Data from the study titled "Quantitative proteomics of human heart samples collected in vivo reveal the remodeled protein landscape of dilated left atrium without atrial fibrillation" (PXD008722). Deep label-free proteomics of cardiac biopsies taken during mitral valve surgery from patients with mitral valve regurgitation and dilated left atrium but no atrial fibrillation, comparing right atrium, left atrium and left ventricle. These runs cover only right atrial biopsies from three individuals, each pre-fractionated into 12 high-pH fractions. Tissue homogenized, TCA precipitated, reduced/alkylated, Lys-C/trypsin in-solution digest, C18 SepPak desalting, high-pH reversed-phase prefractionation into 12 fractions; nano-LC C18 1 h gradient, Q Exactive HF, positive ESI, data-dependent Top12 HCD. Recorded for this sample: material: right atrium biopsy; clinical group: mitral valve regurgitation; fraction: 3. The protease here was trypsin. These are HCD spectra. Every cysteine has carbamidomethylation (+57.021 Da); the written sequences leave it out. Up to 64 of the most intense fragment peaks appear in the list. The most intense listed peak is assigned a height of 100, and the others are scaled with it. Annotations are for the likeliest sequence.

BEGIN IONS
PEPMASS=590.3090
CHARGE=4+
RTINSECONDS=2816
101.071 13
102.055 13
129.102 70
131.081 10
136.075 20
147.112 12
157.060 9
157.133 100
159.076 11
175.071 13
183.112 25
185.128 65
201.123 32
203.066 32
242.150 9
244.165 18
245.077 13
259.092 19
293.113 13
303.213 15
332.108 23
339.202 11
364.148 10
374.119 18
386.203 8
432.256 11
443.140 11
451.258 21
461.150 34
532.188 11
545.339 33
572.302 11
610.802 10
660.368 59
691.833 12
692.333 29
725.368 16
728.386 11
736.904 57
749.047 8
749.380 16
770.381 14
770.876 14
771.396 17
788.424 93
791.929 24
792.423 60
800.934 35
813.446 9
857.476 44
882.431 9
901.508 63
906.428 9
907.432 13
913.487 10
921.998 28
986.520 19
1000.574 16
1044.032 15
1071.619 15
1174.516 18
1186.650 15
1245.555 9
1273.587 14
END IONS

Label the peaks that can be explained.
147.112 = y1 | 303.213 = y2 | 432.256 = y3 | 545.339 = y4 | 660.368 = y5 | 788.424 = y6 | 901.508 = y7 | 451.258 = y7^2 | 1000.574 = y8 | 1071.619 = y9 | 1186.650 = y10 | 736.904 = y13^2 | 800.934 = y14^2 | 857.476 = y15^2 | 921.998 = y16^2 | 986.520 = y17^2 | 1044.032 = y18^2 | 725.368 = y19^3 | 749.047 = y20^3 | 185.128 = b2 | 129.102 = y1-H2O | 771.396 = y6-NH3 | 386.203 = y6-NH3^2 | 728.386 = y13-NH3^2 | 791.929 = y14-H2O^2 | 792.423 = y14-NH3^2 | 913.487 = y16-NH3^2 | 157.133 = a2 | 244.165 = a3 | 131.081 = int. AS-CO | 159.076 = int. AS | 175.071 = int. SD-CO | 203.066 = int. SD | 242.150 = int. IQ | 245.077 = int. DE | 259.092 = int. EE | 332.108 = int. SDE | 374.119 = int. DEE | 461.150 = int. SDEE | 101.071 = immonium Q | 102.055 = immonium E | 749.380 = y20^3 M+1

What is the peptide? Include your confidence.
1. IASDEEIQGTKDAVIQDLERK (0.99)

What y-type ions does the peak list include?
y1, y2, y3, y4, y5, y6, y7, y8, y9, y10, y13, y14, y15, y16, y17, y18, y19 and y20.

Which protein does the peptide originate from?
Palladin (PALLD, Q8WX93), residues 891 to 911.